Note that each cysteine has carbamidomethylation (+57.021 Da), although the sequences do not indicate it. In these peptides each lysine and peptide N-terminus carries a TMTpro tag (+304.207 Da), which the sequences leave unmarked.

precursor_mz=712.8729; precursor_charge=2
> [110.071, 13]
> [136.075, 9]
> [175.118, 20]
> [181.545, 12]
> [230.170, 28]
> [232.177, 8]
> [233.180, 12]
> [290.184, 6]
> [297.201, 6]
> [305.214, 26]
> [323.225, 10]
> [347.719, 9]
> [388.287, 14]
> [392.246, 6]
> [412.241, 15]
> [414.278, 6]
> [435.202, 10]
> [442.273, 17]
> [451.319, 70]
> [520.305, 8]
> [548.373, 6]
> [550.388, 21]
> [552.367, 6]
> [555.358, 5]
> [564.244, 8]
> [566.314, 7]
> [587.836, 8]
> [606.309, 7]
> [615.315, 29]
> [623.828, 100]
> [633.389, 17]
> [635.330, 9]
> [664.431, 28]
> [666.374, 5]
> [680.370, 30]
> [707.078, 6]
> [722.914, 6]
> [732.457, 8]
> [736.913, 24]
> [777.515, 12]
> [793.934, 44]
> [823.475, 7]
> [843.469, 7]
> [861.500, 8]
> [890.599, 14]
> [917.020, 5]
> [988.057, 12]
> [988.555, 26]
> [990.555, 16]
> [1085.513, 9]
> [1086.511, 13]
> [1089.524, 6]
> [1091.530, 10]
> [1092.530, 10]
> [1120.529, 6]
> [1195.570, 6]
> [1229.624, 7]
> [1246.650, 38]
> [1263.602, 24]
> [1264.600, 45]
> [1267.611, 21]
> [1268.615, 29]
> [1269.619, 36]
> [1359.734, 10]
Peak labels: y1 at 175.12; intact tag at 305.21; b1 at 392.25; y3 at 435.20; b2 at 520.31; y4 at 564.24; b3 at 633.39; b4 at 732.46; b5 at 861.50
Best candidate: SQLVEEMER (prob. 0.90)
Modified residues: only the fixed ones
Elemental formula: C53[13C]7H102N14[15N]2O21S
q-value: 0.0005
Taxon: Mus musculus
Precursor neutral mass: 1423.731 Da
Residues the ladder does not order: M7-E8

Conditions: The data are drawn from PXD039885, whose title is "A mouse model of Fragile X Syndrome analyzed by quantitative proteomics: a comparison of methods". Species of origin: Mus musculus. The sample: material: cerebellum; tmt mix: wild type and Fmr1 knockout. Peptides were produced with trypsin as the protease. Precursors were fragmented using HCD; instrument: Orbitrap Eclipse.